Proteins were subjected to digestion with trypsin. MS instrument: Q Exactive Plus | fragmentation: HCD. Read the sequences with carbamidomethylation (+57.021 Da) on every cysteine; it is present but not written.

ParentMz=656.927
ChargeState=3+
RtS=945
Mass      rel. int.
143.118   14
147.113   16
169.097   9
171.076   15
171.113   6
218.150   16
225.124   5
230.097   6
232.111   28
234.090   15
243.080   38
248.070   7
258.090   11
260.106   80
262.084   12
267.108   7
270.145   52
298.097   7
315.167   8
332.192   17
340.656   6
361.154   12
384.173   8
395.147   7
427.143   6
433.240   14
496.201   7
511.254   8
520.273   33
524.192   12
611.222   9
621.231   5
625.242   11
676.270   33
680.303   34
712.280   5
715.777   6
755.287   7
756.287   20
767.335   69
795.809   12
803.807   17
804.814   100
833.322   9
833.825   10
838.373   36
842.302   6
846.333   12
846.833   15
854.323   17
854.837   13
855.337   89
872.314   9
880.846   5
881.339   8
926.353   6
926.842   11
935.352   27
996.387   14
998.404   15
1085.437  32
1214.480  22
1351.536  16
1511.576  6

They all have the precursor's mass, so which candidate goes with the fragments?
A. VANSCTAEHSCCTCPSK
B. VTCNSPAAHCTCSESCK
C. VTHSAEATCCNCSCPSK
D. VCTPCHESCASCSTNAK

VCTPCHESCASCSTNAK, candidate D.

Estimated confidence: very strong, 99%
Peak assignments: [(147.113, "y(1)"), (218.150, "y(2)"), (332.192, "y(3)"), (433.240, "y(4)"), (520.273, "y(5)"), (680.303, "y(6)"), (340.656, "y(6)^2"), (767.335, "y(7)"), (384.173, "y(7)^2"), (838.373, "y(8)"), (998.404, "y(9)"), (1085.437, "y(10)"), (1214.480, "y(11)"), (1351.536, "y(12)"), (676.270, "y(12)^2"), (1511.576, "y(13)"), (756.287, "y(13)^2"), (804.814, "y(14)^2"), (855.337, "y(15)^2"), (935.352, "y(16)^2"), (260.106, "b(2)"), (361.154, "b(3)"), (315.167, "y(3)-17"), (795.809, "y(14)-18^2"), (846.333, "y(15)-18^2"), (926.353, "y(16)-18^2"), (926.842, "y(16)-17^2"), (232.111, "a(2)"), (230.097, "internal-PC-28"), (234.090, "internal-CT-28"), (248.070, "internal-SC"), (258.090, "internal-PC"), (262.084, "internal-CT"), (267.108, "internal-HE"), (298.097, "internal-CH"), (395.147, "internal-PCH"), (427.143, "internal-CHE"), (496.201, "internal-TPCH"), (524.192, "internal-PCHE"), (611.222, "internal-PCHES"), (846.833, "y(15)-18^2 iso1")]